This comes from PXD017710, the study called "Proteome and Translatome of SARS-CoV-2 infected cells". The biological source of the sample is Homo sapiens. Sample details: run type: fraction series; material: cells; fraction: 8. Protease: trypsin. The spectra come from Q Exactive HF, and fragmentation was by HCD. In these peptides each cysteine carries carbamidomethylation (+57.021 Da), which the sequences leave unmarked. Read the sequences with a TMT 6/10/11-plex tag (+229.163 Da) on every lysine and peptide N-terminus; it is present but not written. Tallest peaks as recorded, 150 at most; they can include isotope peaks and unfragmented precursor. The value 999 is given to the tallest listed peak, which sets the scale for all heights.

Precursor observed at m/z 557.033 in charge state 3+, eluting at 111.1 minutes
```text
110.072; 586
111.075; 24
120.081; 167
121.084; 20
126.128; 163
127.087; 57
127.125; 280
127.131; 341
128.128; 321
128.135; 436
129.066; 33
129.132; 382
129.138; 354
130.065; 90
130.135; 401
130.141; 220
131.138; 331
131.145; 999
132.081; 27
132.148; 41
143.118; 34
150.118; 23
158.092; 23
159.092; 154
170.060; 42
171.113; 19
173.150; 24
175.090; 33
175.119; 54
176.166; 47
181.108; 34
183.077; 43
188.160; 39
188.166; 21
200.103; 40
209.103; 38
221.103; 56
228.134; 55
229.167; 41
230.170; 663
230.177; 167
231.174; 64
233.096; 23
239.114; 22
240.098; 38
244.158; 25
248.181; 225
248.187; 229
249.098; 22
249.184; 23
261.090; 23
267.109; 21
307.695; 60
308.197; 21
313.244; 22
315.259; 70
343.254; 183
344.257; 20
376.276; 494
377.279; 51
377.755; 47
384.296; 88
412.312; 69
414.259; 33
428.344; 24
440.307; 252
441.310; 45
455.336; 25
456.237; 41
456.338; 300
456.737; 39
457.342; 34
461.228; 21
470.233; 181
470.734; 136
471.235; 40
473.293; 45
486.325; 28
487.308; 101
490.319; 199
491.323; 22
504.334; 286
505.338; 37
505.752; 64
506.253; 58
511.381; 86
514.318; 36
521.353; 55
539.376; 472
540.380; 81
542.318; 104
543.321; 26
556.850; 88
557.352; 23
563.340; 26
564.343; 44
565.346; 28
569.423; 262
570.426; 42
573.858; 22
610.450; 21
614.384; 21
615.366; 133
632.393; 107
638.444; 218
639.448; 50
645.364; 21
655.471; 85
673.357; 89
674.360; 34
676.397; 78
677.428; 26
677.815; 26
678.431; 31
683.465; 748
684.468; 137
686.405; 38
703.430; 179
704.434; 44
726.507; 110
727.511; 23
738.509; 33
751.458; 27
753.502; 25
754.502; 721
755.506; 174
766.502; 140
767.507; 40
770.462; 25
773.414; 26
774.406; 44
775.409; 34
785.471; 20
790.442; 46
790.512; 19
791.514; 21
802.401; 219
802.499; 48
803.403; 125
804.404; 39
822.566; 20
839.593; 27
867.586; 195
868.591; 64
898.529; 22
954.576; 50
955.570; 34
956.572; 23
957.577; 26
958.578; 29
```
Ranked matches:
1. IILNALVAQQK (firm)
Taxon: Homo sapiens
Neutral mass: 1668.077 Da
Residues whose order the peaks leave open: none
Fragment ions:
- tag reporter, 126.128
- tag reporter, 127.125
- tag reporter, 127.131
- tag reporter, 128.128
- tag reporter, 128.135
- tag reporter, 129.132
- tag reporter, 129.138
- tag reporter, 130.135
- tag reporter, 130.141
- tag reporter, 131.138
- tag reporter, 131.145
- tag reporter iso1, 132.148
- tag ion, 230.170
- tag ion iso1, 231.174
- y2-NH3++, 244.158
- a1, 315.259
- b1, 343.254
- b1 iso1, 344.257
- y1, 376.276
- y1 iso1, 377.279
- a2, 428.344
- b2, 456.338
- b2 iso1, 457.342
- y2-H2O, 486.325
- y2-NH3, 487.308
- y2, 504.334
- y2 iso1, 505.338
- y8-NH3++, 542.318
- b3, 569.423
- b3 iso1, 570.426
- y3-H2O, 614.384
- y3-NH3, 615.366
- y3, 632.393
- a4, 655.471
- b4, 683.465
- b4 iso1, 684.468
- y4-NH3, 686.405
- y4, 703.430
- y4 iso1, 704.434
- a5, 726.507
- a5 iso1, 727.511
- b5, 754.502
- b5 iso1, 755.506
- y5-NH3, 785.471
- y5, 802.499
- a6, 839.593
- b6, 867.586
- b6 iso1, 868.591